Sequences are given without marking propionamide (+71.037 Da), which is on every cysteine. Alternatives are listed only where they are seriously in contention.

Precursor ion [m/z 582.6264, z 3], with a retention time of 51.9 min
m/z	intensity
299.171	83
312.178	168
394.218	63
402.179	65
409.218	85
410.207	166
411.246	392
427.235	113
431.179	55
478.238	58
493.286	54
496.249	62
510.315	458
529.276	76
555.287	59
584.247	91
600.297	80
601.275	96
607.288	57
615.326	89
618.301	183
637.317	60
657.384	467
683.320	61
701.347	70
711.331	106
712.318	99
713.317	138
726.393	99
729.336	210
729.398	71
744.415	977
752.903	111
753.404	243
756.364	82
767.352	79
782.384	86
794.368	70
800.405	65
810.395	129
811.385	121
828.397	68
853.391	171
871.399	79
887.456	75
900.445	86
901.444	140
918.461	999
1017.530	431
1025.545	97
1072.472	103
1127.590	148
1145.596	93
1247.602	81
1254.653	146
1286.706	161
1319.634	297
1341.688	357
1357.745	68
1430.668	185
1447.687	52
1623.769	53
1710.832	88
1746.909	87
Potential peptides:
1. QGLQCQVCSFVVHR	0.99
PTMs: only the fixed ones
Elemental formula: C74H120N24O21S2
Monoisotopic mass: 1744.8501 Da
Intensity explained: 59%
Bonds covered: 10 of 13
Protein: Protein kinase C gamma type (PRKCG, P05129)
Neutral mass: 1744.857 Da
Order not shown by the fragments: Q1-L3, H13-R14
Assignments: 312.178: y2+, 411.246: y3+, 510.315: y4+, 657.384: y5+, 744.415: y6+, 918.461: y7+, 1017.530: y8+, 1145.596: y9+, 1319.634: y10+, 1447.687: y11+, 299.171: b3+, 601.275: b5+, 729.336: b6+, 828.397: b7+, 394.218: y3-NH3+, 493.286: y4-NH3+, 900.445: y7-H2O+, 1430.668: y11-NH3+, 800.405: y13-H2O++, 409.218: b4-H2O+, 410.207: b4-NH3+, 584.247: b5-NH3+, 711.331: b6-H2O+, 810.395: b7-H2O+, 402.179: int CQV

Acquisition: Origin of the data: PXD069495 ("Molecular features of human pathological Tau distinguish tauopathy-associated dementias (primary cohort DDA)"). Sample origin: Homo sapiens. Sample conditions: material: cerebral cortex; clinical group: Alzheimer disease; extract: sarkosyl-insoluble fraction. The protease here was trypsin. The instrument in this experiment was timsTOF Pro.